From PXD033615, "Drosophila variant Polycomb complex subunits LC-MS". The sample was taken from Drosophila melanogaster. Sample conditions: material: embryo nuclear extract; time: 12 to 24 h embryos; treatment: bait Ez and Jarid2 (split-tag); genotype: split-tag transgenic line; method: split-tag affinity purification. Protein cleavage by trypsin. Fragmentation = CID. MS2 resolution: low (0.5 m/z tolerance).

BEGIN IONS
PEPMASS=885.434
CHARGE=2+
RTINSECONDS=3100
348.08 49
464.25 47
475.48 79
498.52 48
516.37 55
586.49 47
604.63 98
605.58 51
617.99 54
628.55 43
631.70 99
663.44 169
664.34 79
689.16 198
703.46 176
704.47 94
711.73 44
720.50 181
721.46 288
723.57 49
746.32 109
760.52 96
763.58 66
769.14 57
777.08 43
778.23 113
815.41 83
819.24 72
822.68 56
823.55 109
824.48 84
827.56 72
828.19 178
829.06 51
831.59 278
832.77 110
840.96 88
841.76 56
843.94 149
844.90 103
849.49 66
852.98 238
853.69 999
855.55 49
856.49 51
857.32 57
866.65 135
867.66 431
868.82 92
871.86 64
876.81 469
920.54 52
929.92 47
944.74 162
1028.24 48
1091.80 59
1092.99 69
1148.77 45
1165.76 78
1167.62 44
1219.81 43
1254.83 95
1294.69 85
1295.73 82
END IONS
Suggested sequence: DVDN[+0.9840]AYM[+15.9949]IKVELQSK
Conf.: 0.90
Molecular formula: C76H124N18O28S; Calculated mass: 1768.8553 Da; Cleavages seen: 9 of 14; Protein match: Keratin, type II cytoskeletal 2 epidermal (KRT2, P35908); Position in protein: 288-302; Measured neutral mass: 1768.853 Da
What each peak is:
- y4, 475.48
- y5, 604.63
- y6, 703.46
- y7, 831.59
- y8, 944.74
- y9, 1091.80
- y10, 1254.83
- y11²⁺, 663.44
- y14²⁺, 828.19
- b5, 516.37
- b11, 1295.73
- y5-H2O, 586.49
- b10-H2O, 1148.77
- parent-H2O²⁺, 876.81
- y5+i, 605.58
- y6+i, 704.47
- y7+i, 832.77